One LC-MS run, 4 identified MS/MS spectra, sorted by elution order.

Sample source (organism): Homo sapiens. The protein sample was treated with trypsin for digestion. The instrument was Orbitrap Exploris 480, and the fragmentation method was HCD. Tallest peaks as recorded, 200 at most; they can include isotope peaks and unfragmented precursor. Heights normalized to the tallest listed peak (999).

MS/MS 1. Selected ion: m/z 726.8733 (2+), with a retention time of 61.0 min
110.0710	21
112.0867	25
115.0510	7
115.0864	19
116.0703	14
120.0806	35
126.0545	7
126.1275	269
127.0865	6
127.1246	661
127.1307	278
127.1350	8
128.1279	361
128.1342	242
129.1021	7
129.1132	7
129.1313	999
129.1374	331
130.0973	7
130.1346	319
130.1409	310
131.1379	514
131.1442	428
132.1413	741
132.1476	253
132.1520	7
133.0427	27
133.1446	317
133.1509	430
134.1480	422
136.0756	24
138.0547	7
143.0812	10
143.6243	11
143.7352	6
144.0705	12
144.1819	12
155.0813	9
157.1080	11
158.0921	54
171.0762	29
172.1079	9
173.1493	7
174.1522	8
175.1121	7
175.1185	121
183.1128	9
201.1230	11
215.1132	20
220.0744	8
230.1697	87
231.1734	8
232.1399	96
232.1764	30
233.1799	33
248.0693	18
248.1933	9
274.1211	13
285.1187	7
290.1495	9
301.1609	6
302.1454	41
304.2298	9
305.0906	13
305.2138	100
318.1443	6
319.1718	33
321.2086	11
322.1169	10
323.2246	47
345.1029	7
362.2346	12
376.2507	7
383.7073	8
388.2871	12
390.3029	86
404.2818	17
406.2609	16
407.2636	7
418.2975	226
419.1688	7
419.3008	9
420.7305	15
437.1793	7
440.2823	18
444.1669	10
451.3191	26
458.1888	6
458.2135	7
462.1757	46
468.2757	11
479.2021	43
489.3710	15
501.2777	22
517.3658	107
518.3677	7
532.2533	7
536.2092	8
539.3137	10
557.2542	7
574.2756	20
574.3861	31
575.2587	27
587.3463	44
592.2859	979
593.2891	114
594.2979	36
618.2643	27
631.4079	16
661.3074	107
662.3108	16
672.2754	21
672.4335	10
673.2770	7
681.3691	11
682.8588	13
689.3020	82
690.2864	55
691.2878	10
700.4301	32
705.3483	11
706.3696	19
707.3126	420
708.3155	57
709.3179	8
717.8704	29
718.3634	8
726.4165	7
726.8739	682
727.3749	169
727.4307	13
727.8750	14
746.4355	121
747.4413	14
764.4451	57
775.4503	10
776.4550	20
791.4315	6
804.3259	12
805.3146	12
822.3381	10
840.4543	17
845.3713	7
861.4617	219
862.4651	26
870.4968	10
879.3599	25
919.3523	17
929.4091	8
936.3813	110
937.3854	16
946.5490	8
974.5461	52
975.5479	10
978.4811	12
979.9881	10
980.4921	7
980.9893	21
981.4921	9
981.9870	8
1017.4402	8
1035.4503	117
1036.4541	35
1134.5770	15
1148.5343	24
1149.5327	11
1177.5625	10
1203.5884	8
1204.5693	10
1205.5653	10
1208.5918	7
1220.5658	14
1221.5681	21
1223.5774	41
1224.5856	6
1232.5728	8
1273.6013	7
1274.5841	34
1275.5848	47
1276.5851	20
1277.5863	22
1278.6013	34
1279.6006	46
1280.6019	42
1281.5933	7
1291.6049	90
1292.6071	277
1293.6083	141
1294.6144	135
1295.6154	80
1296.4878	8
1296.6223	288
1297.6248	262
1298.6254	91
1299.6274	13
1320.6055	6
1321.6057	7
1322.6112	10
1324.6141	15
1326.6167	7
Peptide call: [TMTpro]-LVGGDN[Deamidated]LC[Carbamidomethyl]SGR (99%)
Calculated mass: 1451.7363 Da
Backbone bonds with an ion: 10 of 10
From protein: CD5 antigen-like (CD5L, O43866)
Taxon: Homo sapiens
Fragment annotation:
ion	m/z
Imm-R-NH3	112.09
int GG	115.05
reporter ion	126.13
reporter ion	127.12
reporter ion	127.13
reporter ion	127.14
reporter ion	128.13
reporter ion	128.13
Imm-R	129.11
reporter ion	129.13
reporter ion	129.14
reporter ion	130.13
reporter ion	130.14
reporter ion	131.14
reporter ion	131.14
reporter ion	132.14
reporter ion	132.15
reporter ion	132.15
Imm-C(cam)	133.04
reporter ion	133.14
reporter ion	133.15
reporter ion	134.15
y1-H2O	157.11
y1-NH3	158.09
y1	175.12
y2-NH3	215.11
int C[Carbamidomethyl]S-CO	220.07
y2	232.14
int C[Carbamidomethyl]S	248.07
int LC[Carbamidomethyl]	274.12
y3-H2O	301.16
y3-NH3	302.15
int C[Carbamidomethyl]SG	305.09
tag ion	305.21
y3	319.17
int GGDN[Deamidated]	345.10
a1	390.30
b1	418.30
b1 iso1	419.30
y4-NH3	462.18
y4	479.20
a2	489.37
b2	517.37
b2 iso1	518.37
y5-H2O	574.28
b3	574.39
y5-NH3	575.26
y5	592.29
y5 iso1	593.29
y5 iso2	594.30
b4	631.41
y6-H2O	689.30
y6-NH3	690.29
y6-NH3 iso1	691.29
y6	707.31
y6 iso1	708.32
y6 iso2	709.32
p-H2O++	717.87
p-NH3++	718.36
p++	726.87
p++ iso1	727.37
p++ iso2	727.88
b5	746.44
b5 iso1	747.44
y7-H2O	804.33
y7-NH3	805.31
y7	822.34
b6	861.46
b6 iso1	862.47
y8	879.36
y9-NH3	919.35
y9	936.38
y9 iso1	937.39
a7	946.55
b7	974.55
b7 iso1	975.55
y10-H2O	1017.44
y10	1035.45
y10 iso1	1036.45
b8	1134.58
b9-H2O	1203.59

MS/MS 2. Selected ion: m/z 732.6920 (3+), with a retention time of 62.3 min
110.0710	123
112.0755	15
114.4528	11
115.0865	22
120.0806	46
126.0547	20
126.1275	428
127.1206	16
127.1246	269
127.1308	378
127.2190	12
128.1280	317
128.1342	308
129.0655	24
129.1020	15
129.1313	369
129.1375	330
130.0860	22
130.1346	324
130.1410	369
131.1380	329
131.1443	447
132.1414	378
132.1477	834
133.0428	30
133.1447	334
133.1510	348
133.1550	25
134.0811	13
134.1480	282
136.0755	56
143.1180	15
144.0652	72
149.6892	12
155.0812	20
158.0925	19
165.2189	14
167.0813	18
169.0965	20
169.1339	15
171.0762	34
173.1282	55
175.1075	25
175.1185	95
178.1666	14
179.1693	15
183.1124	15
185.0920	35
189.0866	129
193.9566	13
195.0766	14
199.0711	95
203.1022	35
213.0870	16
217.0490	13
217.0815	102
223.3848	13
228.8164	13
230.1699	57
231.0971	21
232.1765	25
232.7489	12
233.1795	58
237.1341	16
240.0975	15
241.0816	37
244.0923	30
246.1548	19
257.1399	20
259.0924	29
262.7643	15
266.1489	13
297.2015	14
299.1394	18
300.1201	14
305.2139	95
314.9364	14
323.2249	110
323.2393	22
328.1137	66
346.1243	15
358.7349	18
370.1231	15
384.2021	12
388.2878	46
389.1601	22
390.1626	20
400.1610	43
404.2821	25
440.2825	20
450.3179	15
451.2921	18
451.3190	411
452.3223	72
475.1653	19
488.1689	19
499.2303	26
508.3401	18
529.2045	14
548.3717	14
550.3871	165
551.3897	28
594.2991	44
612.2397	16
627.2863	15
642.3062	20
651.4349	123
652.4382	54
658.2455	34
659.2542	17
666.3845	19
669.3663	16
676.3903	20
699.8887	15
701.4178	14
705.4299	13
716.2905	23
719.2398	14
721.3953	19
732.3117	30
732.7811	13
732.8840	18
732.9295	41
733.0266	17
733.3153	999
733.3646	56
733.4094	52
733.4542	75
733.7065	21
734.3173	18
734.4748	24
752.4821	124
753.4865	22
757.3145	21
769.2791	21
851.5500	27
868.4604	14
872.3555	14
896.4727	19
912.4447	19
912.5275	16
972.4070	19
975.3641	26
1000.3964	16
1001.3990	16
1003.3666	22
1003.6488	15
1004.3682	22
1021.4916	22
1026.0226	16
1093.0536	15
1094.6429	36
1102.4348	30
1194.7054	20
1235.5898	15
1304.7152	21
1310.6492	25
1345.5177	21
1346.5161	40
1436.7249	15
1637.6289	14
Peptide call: DTEEEDFHVDQVTTVK[TMTpro] (99%)
Calculated mass: 2195.0555 Da
Backbone bonds with an ion: 11 of 15
From protein: Alpha-1-antitrypsin (SERPINA1, P01009)
Taxon: Homo sapiens
Fragment annotation:
ion	m/z
Imm-H	110.07
Imm-F	120.08
reporter ion	126.13
reporter ion	127.12
reporter ion	127.12
reporter ion	127.13
reporter ion	128.13
reporter ion	128.13
reporter ion	129.13
reporter ion	129.14
reporter ion	130.13
reporter ion	130.14
reporter ion	131.14
reporter ion	131.14
reporter ion	132.14
reporter ion	132.15
reporter ion	133.14
reporter ion	133.15
reporter ion	133.16
reporter ion	134.15
int TT-CO	175.11
int TT-H2O	185.09
a2	189.09
b2-H2O	199.07
int TT	203.10
int TE-H2O	213.09
b2	217.08
int TE	231.10
int HV	237.13
int EE-H2O	241.08
int DQ	244.09
int EE	259.09
tag ion	305.21
b3-H2O	328.11
b3	346.12
int FHV	384.20
int DFH	400.16
y1	451.32
y1 iso1	452.32
b4	475.17
int DFHV	499.23
int EDFH	529.20
y2	550.39
y2 iso1	551.39
y3	651.43
y3 iso1	652.44
b6	719.24
y4-H2O	734.47
y4	752.48
y4 iso1	753.49
y5	851.55
a8	975.36
b8	1003.37
b8 iso1	1004.37
y7	1094.64
b9	1102.43
b11	1345.52

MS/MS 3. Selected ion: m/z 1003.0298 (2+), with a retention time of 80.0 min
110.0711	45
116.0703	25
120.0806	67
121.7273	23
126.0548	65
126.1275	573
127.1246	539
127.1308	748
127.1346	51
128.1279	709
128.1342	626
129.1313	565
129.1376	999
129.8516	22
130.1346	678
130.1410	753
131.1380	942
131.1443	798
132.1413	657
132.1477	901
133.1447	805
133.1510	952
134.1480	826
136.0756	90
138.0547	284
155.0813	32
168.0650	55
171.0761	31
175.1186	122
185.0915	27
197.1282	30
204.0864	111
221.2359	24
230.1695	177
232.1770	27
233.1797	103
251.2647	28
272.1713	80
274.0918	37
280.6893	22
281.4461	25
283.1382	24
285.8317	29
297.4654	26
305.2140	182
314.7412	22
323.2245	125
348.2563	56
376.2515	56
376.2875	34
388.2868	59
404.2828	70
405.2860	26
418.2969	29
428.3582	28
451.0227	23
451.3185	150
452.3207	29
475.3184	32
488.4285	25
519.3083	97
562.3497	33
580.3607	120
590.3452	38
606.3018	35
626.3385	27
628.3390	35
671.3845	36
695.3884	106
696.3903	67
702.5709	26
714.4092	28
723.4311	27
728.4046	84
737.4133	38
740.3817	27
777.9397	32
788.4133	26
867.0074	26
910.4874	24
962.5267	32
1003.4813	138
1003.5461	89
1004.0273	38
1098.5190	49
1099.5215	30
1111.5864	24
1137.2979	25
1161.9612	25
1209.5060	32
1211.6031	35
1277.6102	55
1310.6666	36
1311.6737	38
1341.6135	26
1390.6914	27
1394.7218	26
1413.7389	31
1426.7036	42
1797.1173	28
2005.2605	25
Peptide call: [TMTpro]-VDAFC[Carbamidomethyl]GGSIVN[Deamidated]EK[TMTpro] (90%)
Calculated mass: 2004.0483 Da
Backbone bonds with an ion: 9 of 12
From protein: Coagulation factor IX (F9, P00740)
Taxon: Homo sapiens
Fragment annotation:
ion	m/z
Imm-F	120.08
reporter ion	126.13
reporter ion	127.12
reporter ion	127.13
reporter ion	127.13
reporter ion	128.13
reporter ion	128.13
reporter ion	129.13
reporter ion	129.14
reporter ion	130.13
reporter ion	130.14
reporter ion	131.14
reporter ion	131.14
reporter ion	132.14
reporter ion	132.15
reporter ion	133.14
reporter ion	133.15
reporter ion	134.15
tag ion	305.21
a1	376.29
b1	404.28
b1 iso1	405.29
y1	451.32
y1 iso1	452.32
b2	519.31
a3	562.35
y2	580.36
b3	590.35
y3	695.39
y3 iso1	696.39
b4	737.41
b8	1098.52
b8 iso1	1099.52
b9	1211.60
b10	1310.67
b10 iso1	1311.67

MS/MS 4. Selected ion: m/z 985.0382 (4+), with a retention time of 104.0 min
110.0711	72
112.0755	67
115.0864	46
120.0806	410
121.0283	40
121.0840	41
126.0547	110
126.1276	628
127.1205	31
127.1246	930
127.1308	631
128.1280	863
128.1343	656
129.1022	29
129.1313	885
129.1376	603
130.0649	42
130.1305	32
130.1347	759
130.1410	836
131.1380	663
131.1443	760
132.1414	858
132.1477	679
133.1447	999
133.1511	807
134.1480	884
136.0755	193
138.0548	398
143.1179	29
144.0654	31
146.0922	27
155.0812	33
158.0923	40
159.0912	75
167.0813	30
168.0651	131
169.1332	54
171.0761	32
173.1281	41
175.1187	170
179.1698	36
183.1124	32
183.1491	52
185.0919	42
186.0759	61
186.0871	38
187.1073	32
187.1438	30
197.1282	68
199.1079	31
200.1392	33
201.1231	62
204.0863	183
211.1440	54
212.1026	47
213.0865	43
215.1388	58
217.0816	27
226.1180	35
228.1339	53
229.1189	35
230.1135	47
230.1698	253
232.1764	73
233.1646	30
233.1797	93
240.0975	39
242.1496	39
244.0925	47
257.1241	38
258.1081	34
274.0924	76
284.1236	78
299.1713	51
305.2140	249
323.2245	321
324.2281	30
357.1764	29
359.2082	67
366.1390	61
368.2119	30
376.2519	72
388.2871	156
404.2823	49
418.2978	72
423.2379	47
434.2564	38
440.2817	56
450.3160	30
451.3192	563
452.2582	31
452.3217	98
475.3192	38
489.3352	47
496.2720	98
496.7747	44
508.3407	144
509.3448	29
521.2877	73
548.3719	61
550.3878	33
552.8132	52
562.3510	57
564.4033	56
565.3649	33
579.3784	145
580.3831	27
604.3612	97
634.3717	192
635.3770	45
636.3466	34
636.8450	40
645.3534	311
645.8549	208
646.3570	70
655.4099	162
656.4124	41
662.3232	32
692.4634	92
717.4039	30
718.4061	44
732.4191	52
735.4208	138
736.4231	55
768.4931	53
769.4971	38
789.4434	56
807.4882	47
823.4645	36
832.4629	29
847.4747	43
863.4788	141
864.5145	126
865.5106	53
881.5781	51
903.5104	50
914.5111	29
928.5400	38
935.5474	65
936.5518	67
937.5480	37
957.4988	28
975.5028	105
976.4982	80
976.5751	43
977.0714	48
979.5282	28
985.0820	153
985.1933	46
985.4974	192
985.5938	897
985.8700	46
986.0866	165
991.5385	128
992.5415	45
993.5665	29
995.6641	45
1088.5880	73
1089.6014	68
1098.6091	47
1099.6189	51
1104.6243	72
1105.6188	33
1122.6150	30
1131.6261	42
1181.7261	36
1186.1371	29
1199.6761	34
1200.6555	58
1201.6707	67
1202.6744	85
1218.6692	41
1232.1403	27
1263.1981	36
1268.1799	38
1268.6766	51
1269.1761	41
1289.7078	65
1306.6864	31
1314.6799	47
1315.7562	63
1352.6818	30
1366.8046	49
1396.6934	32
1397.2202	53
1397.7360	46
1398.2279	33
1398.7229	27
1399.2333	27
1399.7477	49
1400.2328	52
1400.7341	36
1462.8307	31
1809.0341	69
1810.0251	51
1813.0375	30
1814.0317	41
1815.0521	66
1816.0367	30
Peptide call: [TMTpro]-SELTQQLNALFQDK[TMTpro]LGEVN[Deamidated]TYAGDLQK[TMTpro] (85%); or something else (15%)
Calculated mass: 3936.1302 Da
Backbone bonds with an ion: 17 of 26
From protein: Apolipoprotein A-IV (APOA4, P06727)
Taxon: Homo sapiens
Fragment annotation:
ion	m/z
Imm-F	120.08
Imm-F iso1	121.08
reporter ion	126.13
reporter ion	127.12
reporter ion	127.12
reporter ion	127.13
reporter ion	128.13
reporter ion	128.13
reporter ion	129.13
reporter ion	129.14
reporter ion	130.13
reporter ion	130.13
reporter ion	130.14
reporter ion	131.14
reporter ion	131.14
reporter ion	132.14
reporter ion	132.15
reporter ion	133.14
reporter ion	133.15
reporter ion	134.15
Imm-Y	136.08
int AGD	244.09
int LNA	299.17
tag ion	305.21
int DLQ	357.18
y1	451.32
y1 iso1	452.32
b2	521.29
y2-NH3	562.35
y2	579.38
y2 iso1	580.38
b3	634.37
b3 iso1	635.38
y3	692.46
b4-H2O	717.40
b4	735.42
b4 iso1	736.42
y4	807.49
int FQDK[TMTpro]	823.46
y5-NH3	847.47
b5	863.48
y5	864.51
y5 iso1	865.51
y6	935.55
y6 iso1	936.55
y6 iso2	937.55
b6	991.54
b6 iso1	992.54
y7	1098.61
y7 iso1	1099.62
b7	1104.62
b7 iso1	1105.62
y16-NH3++	1186.14
b8-H2O	1200.66
b8	1218.67
y17++	1268.18
y17++ iso1	1268.68
y17++ iso2	1269.18
b9	1289.71
y9	1314.68